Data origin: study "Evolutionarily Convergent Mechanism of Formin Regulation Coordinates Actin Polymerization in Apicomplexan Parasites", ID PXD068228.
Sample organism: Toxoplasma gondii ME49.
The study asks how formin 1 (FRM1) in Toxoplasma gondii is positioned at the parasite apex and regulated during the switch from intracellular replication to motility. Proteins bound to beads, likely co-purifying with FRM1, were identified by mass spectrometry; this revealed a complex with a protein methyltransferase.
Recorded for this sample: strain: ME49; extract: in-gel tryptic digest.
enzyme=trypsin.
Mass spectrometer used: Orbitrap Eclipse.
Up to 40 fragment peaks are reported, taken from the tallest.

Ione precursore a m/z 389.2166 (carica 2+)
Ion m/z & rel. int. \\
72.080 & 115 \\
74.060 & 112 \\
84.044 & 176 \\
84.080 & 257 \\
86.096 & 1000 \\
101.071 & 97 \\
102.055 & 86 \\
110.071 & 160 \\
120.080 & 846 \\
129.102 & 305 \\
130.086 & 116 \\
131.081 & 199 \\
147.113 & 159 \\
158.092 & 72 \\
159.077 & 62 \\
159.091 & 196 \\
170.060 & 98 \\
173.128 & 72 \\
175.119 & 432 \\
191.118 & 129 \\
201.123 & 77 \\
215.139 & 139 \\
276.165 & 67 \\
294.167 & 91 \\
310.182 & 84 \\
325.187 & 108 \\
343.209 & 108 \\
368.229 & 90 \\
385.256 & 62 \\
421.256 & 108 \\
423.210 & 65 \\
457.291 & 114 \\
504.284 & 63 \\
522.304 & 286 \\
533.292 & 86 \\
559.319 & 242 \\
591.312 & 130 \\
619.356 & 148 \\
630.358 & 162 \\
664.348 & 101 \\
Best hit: SAPTVFR, probability 30%; or TGPFSLR, probability 30%
Neutral mass: 776.419 Da
Explained peaks for the leading candidate: 175.12 -> y1, 421.26 -> y3, 522.30 -> y4, 619.36 -> y5, 310.18 -> y5²⁺, 159.08 -> b2, 158.09 -> y1-NH3, 131.08 -> a2, 72.08 -> immonium V, 74.06 -> immonium T, 120.08 -> immonium F